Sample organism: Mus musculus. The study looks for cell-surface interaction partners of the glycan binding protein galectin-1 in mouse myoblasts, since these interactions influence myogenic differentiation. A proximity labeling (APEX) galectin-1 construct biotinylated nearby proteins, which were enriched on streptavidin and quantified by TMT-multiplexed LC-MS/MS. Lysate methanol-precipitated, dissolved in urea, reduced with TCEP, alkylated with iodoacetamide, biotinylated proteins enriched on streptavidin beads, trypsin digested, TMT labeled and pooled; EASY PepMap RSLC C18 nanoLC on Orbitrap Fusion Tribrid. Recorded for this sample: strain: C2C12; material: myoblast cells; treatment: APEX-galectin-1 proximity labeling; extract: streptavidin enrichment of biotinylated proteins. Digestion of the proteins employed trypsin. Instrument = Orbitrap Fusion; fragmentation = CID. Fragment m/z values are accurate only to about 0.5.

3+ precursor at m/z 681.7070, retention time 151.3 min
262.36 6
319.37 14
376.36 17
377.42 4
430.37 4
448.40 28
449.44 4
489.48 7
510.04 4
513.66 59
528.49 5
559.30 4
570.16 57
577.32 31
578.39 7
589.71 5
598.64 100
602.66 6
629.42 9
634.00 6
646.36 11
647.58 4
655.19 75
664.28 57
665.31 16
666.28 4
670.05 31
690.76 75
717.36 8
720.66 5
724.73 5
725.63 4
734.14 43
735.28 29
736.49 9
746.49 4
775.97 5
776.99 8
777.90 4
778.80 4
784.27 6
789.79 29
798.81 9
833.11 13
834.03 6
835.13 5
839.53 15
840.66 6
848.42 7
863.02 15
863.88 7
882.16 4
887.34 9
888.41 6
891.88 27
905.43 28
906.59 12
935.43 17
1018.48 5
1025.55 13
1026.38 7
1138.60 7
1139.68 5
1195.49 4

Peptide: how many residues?
Residues: 17.

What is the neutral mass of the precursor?
(m/z − 1.00728) × 3 = 2042.099 Da.

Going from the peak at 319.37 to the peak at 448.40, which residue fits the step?
The interval measures 129.03 and matches glutamate (E), residue mass 129.04.

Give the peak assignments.
319.37 y3 +GSR
448.40 y4 +E
577.32 y5 +E
664.28 y6 +S
848.42 y8 +LA
905.43 y9 +G
1018.48 y10 +I
510.04 y10^2
528.49 b3 +(+229.16)-GLQ
629.42 b4 +T
839.53 b6 +PL
1025.55 b7 +W
1138.60 b8 +I
570.16 b8^2
598.64 b9^2 +G
655.19 b10^2 +L
690.76 b11^2 +A
734.14 b12^2 +S
798.81 b13^2 +E
863.02 b14^2 +E
891.88 b15^2 +G
935.43 b16^2 +S
559.30 y5-H2O
717.36 y7-H2O
887.34 y9-H2O
789.79 b13-H2O^2
449.44 y4 13C
578.39 y5 13C
665.31 y6 13C
840.66 b6 13C
888.41 y9-H2O 13C
906.59 y9 13C
1026.38 b7 13C
1139.68 b8 13C

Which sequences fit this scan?
(+229.16)-GLQTPLWIGLASEEGSR, firm, 99%

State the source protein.
C-type mannose receptor 2 (Mrc2, Q64449), residues 1177 to 1193.

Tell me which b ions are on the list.
b3, b4, b6, b7, b8, b9, b10, b11, b12, b13, b14, b15 and b16.

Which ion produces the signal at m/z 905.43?
Peak at m/z 905.43, assigned y9: the last 9 residues (GLASEEGSR), charge 1+.

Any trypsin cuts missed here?
None were missed.